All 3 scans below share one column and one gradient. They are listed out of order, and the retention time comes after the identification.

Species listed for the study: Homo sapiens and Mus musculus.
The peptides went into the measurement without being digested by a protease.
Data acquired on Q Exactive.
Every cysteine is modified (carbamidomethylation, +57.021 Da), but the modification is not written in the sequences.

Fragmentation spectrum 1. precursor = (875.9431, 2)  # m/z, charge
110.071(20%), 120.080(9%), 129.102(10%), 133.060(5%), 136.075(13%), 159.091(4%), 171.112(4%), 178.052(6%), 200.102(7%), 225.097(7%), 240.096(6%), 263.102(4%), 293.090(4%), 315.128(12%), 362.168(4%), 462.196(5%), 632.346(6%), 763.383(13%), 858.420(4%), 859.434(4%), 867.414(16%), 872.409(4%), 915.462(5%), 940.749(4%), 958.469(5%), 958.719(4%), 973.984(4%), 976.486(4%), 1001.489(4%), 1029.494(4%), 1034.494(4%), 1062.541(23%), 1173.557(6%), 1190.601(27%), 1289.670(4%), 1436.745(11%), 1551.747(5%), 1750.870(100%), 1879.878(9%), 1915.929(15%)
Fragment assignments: [(120.080, "immonium F"), (133.060, "y1"), (159.091, "immonium W"), (200.102, "b2"), (315.128, "b3"), (362.168, "DFV internal"), (462.196, "b4"), (632.346, "y5"), (763.383, "y6"), (859.434, "y7-17"), (867.414, "precursor-17^2"), (1062.541, "y8"), (1190.601, "y9"), (1289.670, "y10"), (1436.745, "y11")]
Assignment: AQDFVQWLMNTKRN
Certainty: 90%
Elution time: 56.7 minutes

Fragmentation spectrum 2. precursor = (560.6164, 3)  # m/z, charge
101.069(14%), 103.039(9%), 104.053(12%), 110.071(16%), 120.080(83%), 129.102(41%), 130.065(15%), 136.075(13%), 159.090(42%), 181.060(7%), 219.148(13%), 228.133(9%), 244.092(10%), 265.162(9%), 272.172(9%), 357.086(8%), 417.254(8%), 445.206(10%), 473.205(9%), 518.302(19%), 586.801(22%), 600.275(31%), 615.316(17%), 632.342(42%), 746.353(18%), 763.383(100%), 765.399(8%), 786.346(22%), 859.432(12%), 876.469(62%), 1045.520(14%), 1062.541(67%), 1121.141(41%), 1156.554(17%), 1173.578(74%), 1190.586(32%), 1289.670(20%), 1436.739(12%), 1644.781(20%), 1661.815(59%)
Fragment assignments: [(101.069, "a1"), (104.053, "immonium M"), (120.080, "immonium F"), (159.090, "immonium W"), (228.133, "VQ internal"), (244.092, "b2"), (417.254, "y3"), (473.205, "b4-17"), (518.302, "y4"), (586.801, "y9-18^2"), (600.275, "b5-18"), (615.316, "y5-17"), (632.342, "y5"), (746.353, "y6-17"), (763.383, "y6"), (786.346, "b6-18"), (859.432, "y7-17"), (876.469, "y7"), (1045.520, "y8-17"), (1062.541, "y8"), (1173.578, "y9-17"), (1289.670, "y10"), (1436.739, "y11")]
Assignment: QDFVQWLMNTKRN
Certainty: 99%
Elution time: 57.2 minutes

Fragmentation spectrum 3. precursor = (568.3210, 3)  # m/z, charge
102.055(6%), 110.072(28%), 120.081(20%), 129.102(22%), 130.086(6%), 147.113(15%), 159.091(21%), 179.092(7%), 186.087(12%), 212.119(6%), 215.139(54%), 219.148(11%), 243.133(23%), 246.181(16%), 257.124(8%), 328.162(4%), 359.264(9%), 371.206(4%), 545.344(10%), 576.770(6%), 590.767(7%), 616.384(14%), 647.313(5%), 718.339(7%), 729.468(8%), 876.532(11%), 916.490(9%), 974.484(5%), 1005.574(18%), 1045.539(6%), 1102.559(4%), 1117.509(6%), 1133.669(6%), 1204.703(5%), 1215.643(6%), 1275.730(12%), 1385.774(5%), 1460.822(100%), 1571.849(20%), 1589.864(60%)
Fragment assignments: [(102.055, "immonium E"), (120.081, "immonium F"), (129.102, "y1-18"), (130.086, "y1-17"), (147.113, "y1"), (159.091, "immonium W"), (186.087, "GQ internal"), (215.139, "a2"), (243.133, "b2"), (246.181, "y2"), (257.124, "GQA internal"), (328.162, "GQAA internal"), (359.264, "y3"), (371.206, "IAW internal"), (545.344, "y4"), (616.384, "y5"), (729.468, "y6"), (876.532, "y7"), (974.484, "b9"), (1005.574, "y8"), (1133.669, "y9"), (1204.703, "y10"), (1460.822, "y13"), (1571.849, "y14-18"), (1589.864, "y14")]
Assignment: LEGQAAKEFIAWLVK
Certainty: 99%
Elution time: 63.0 minutes